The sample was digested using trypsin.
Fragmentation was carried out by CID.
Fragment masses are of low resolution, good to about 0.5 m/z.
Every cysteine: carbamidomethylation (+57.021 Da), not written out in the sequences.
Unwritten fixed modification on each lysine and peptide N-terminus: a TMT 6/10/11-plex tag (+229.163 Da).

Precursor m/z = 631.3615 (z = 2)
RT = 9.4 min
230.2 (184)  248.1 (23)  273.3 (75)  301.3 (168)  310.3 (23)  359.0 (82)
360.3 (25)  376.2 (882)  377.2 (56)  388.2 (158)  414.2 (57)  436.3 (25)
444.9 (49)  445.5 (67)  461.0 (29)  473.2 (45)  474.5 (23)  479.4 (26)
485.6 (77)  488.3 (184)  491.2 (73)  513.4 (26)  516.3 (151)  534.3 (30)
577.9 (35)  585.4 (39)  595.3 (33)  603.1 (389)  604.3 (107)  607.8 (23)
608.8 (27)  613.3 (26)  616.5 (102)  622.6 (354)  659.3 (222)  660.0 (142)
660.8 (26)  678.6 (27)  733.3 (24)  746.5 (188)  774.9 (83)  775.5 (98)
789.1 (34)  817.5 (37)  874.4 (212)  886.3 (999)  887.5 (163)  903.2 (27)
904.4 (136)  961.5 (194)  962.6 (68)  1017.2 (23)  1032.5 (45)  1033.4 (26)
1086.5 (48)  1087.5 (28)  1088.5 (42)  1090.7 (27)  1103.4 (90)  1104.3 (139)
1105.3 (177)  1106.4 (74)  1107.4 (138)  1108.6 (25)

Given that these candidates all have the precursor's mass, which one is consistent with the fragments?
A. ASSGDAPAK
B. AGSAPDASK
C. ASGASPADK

It's C: ASGASPADK. The counts of b and y ions that match are 6 for A, 11 for B and 13 for C.

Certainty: 99%
Peaks accounted for:
376.2 y1 +K
491.2 y2 +D
659.3 y4 +PA
746.5 y5 +S
817.5 y6 +A
874.4 y7 +G
961.5 y8 +S
301.3 b1 +A
388.2 b2 +S
516.3 b4 +GA
603.1 b5 +S
886.3 b8 +PAD
585.4 b5-H2O
273.3 a1
360.3 a2
488.3 a4
622.6 p-H2O^2+
377.2 y1 13C
887.5 b8 13C
962.6 y8 13C